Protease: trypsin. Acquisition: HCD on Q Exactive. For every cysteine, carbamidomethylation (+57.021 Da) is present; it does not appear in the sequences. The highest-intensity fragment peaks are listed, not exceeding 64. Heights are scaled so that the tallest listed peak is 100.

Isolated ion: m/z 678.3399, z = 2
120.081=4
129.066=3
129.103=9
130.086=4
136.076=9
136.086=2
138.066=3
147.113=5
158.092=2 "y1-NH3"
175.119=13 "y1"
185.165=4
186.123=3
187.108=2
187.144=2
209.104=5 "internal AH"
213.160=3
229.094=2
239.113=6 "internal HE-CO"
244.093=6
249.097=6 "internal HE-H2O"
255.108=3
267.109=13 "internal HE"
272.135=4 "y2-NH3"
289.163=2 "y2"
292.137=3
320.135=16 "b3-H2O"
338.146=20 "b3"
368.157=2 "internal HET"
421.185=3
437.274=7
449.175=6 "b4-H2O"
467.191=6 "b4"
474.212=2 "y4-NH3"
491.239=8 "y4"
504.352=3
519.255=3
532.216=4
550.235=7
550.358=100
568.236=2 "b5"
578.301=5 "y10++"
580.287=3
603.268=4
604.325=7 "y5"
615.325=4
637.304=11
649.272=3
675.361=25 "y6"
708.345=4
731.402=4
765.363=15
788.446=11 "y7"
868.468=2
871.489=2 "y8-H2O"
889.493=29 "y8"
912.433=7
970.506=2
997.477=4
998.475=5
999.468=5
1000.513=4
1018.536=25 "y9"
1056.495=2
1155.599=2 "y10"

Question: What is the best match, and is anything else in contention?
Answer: EAHETIAIAMNR (near certain, 99%)

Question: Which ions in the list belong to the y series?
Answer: y1, y2, y4, y5, y6, y7, y8, y9 and y10.

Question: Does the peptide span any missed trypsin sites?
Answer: Count: 0.

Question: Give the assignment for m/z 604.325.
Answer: The ion observed at m/z 604.325 is y5. It represents the last 5 residues (IAMNR), charge 1+.